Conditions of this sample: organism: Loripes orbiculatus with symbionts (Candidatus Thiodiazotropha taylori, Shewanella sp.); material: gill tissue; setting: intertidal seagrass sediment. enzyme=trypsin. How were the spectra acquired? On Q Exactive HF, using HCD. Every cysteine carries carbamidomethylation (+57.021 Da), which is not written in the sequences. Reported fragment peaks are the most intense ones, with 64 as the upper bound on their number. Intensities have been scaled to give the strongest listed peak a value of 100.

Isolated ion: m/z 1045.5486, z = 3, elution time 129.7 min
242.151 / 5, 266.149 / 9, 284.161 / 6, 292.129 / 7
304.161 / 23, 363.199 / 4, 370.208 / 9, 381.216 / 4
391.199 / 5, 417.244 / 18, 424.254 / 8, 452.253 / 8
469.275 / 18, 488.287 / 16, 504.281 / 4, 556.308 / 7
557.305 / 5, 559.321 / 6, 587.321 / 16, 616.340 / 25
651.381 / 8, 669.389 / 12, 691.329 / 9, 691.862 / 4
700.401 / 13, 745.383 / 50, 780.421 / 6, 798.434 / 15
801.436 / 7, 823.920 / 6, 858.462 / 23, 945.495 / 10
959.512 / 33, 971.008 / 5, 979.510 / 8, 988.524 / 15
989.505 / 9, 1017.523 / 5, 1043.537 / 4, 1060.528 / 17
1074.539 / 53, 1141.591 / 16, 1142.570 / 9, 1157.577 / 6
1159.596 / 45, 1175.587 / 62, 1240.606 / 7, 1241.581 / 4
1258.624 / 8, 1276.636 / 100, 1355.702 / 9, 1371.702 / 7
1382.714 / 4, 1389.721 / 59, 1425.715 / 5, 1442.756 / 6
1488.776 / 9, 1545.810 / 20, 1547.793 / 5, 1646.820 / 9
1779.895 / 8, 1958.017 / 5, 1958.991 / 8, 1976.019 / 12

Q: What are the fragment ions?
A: {"304.161": "y2", "417.244": "y3", "488.287": "y4", "616.340": "y5", "745.383": "y6", "858.462": "y7", "959.512": "y8", "1074.539": "y9", "1175.587": "y10", "1276.636": "y11", "1389.721": "y12", "1488.776": "y13", "1545.810": "y14", "1779.895": "y16", "1976.019": "y18", "988.524": "y18^2+", "242.151": "b3", "370.208": "b4", "469.275": "b5", "556.308": "b6", "669.389": "b7", "798.434": "b8", "945.495": "b9", "1060.528": "b10", "1159.596": "b11", "1355.702": "b13", "1442.756": "b14", "1646.820": "b16", "1157.577": "y10-18", "1258.624": "y11-18", "1371.702": "y12-18", "1958.017": "y18-18", "1958.991": "y18-17", "979.510": "y18-18^2+", "452.253": "b5-17", "651.381": "b7-18", "780.421": "b8-18", "1141.591": "b11-18", "1142.570": "b11-17", "1425.715": "b14-17", "266.149": "internal-PVS-18", "284.161": "internal-PVS", "292.129": "internal-SFG", "391.199": "internal-VSFG", "587.321": "internal-PVSFGV"}

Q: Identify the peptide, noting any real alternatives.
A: GLAQVSLEFDVPVSFGVLTTDTIEQAIER
Probability: 99%
Alternative assignments: none in contention

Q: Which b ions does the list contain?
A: b3, b4, b5, b6, b7, b8, b9, b10, b11, b13, b14 and b16.